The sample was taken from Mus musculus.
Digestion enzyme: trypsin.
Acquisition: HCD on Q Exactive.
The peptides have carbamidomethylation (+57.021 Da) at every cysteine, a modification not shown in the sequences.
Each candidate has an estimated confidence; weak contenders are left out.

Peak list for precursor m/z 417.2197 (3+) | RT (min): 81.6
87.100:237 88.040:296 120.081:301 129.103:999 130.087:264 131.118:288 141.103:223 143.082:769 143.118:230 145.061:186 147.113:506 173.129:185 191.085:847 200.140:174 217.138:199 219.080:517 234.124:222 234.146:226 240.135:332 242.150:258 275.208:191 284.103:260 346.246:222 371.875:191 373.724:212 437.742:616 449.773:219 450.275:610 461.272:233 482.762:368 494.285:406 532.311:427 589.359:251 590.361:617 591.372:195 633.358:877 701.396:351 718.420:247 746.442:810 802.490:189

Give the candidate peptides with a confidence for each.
{"DGISMLTADAKK": "99%"}

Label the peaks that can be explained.
- 147.113: y1
- 275.208: y2
- 346.246: y3
- 461.272: y4
- 532.311: y5
- 633.358: y6
- 746.442: y7
- 373.724: y7(2+)
- 482.762: y9(2+)
- 129.103: y1-H2O
- 130.087: y1-NH3
- 88.040: a1
- 145.061: a2